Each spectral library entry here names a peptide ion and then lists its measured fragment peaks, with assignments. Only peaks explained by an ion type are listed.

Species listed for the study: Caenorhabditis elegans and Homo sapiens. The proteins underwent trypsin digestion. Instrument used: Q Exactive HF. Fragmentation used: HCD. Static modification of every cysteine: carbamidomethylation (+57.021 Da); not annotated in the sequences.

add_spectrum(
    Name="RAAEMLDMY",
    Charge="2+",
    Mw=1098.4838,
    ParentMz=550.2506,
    masses=[918.425, 787.378, 770.358, 672.352, 644.357, 559.266, 531.273, 428.226, 313.120, 182.081, 136.076, 112.087, 104.053, 102.056, 88.040, 86.097, 84.045],
    heights=[6, 72, 5, 6, 7, 15, 3, 12, 6, 33, 37, 4, 47, 15, 4, 100, 11],
    assignment=["b8", "b7", "b7-NH3", "b6", "a6", "b5", "a5", "b4", "y2", "y1", "imm Y", "imm R-NH3", "imm M", "imm E", "imm D", "imm L/I", "imm E-H2O"]
)
Confidence: confident

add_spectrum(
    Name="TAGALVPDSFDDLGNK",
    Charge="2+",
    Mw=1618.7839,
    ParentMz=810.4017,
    masses=[1319.655, 1206.565, 1107.497, 1090.470, 1089.492, 895.424, 677.238, 661.314, 562.218, 546.292, 495.294, 431.263, 414.235, 396.224, 386.240, 318.178, 301.151, 283.141, 273.156, 261.157, 242.150, 230.114, 212.103, 200.103, 185.128, 173.093, 157.134, 147.113, 145.097, 130.086, 129.102, 120.081],
    heights=[7, 17, 100, 7, 8, 17, 17, 8, 11, 13, 14, 18, 32, 34, 17, 9, 54, 32, 16, 7, 21, 36, 7, 10, 13, 17, 7, 24, 10, 12, 15, 12],
    assignment=["y12", "y11", "y10", "y10-NH3", "y10-H2O", "y8", "int. PDSFDD", "y6", "int. PDSFD", "y5", "b6-H2O", "y4", "b5", "b5-H2O", "a5", "y3", "b4", "b4-H2O", "a4", "y2", "int. GAL", "b3", "b3-H2O", "int. AGA", "int. AL", "b2", "int. AL-CO", "y1", "a2", "y1-NH3", "y1-H2O", "imm F"]
)
Confidence: confident